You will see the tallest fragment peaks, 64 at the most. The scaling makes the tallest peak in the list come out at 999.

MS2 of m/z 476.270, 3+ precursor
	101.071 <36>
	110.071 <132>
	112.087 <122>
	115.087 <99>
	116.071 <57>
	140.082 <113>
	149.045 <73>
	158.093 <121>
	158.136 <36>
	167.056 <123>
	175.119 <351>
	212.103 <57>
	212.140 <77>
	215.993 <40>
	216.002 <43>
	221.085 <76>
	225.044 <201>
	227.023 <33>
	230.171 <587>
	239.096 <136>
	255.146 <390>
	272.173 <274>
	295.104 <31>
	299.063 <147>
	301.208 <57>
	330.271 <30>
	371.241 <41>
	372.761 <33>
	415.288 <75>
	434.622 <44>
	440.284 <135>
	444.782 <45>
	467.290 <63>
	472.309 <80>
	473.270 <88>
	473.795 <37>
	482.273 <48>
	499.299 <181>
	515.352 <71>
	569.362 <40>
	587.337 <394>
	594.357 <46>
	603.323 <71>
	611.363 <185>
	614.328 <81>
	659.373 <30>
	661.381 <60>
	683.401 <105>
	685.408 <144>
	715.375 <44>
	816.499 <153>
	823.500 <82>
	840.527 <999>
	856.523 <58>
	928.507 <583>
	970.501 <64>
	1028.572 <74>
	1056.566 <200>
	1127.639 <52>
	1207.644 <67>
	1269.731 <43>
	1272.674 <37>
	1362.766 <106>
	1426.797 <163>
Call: [+229.1629]-ARPGTTDQVPR
Conf.: 99%
Also possible: none in contention
Modifications: a TMT 6/10/11-plex tag on the N-terminus
Calculated monoisotopic mass: 1425.7891 Da
Matched intensity: 44%
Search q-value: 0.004
Protein match: Isoform LCRMP-4 of Dihydropyrimidinase-related protein 3 (DPYSL3, Q14195-2)
Measured neutral mass: 1425.788 Da
Labelled peaks:
- 101.071: immonium Q
- 112.087: immonium R-NH3
- 158.093: y1-NH3+
- 175.119: y1+
- 230.171: intact tag
- 255.146: y2-NH3+
- 272.173: y2+
- 301.208: b1+
- 371.241: y3+
- 440.284: b2-NH3+
- 482.273: y4-NH3+
- 499.299: y4+
- 594.357: b4-NH3+
- 614.328: y5+
- 715.375: y6+
- 928.507: b7+
- 970.501: y9+
- 1028.572: a8+
- 1056.566: b8+
- 1426.797: parent+

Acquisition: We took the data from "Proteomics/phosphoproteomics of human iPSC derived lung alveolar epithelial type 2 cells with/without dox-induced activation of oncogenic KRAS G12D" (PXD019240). Source organism: Homo sapiens. Sample conditions: strain: iPSC line with NKX2-1 GFP and SFTPC tdTomato reporters; material: iPSC-derived alveolar epithelial type 2 cells; genotype: doxycycline-inducible KRAS G12D in AAVS1; extract: whole proteome; tmt mix: doxycycline vs vehicle. Proteins were digested with trypsin. The instrument used was Q Exactive HF-X. Note that fragments of known charge are reported as if singly charged.